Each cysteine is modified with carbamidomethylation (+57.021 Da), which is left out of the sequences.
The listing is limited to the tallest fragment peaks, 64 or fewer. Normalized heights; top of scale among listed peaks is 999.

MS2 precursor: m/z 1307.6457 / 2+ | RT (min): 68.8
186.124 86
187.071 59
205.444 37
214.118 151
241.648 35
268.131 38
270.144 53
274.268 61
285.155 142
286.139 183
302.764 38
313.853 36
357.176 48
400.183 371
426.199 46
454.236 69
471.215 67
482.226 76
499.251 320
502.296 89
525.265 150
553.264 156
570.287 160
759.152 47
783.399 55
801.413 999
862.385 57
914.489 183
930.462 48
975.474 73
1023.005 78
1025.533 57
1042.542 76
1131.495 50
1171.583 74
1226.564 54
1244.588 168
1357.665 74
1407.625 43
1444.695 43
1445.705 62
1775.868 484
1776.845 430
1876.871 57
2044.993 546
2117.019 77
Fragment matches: [(502.296, "y5+"), (801.413, "y8+"), (914.489, "y9+"), (1042.542, "y10+"), (1171.583, "y11+"), (1357.665, "y12+"), (1444.695, "y13+"), (1775.868, "y16+"), (1876.871, "y17+"), (2044.993, "y19+"), (1023.005, "y19++"), (187.071, "b2+"), (286.139, "b3+"), (400.183, "b4+"), (499.251, "b5+"), (570.287, "b6+"), (783.399, "y8-H2O+"), (1025.533, "y10-NH3+"), (930.462, "y17-NH3++"), (268.131, "b3-H2O+"), (482.226, "b5-NH3+"), (553.264, "b6-NH3+"), (186.124, "VN-CO internal"), (214.118, "VN internal"), (270.144, "PAT internal"), (285.155, "AVN internal"), (357.176, "ATPS internal"), (1445.705, "y13+ 13C")]
Suggested sequence: DAVNVAPATPSFSWEQLPSDNGLAK 99%
Theoretical neutral mass: 2613.2711 Da | Matched intensity: 76% | Bonds covered: 14 of 24 | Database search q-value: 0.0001

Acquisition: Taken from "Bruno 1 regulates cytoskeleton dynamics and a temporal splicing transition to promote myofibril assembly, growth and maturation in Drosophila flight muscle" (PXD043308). This one is from Drosophila melanogaster. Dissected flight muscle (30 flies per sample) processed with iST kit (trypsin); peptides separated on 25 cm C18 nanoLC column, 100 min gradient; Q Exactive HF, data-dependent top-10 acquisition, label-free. Proteolysis: trypsin. The instrument in this experiment was Q Exactive HF; ions were fragmented by HCD.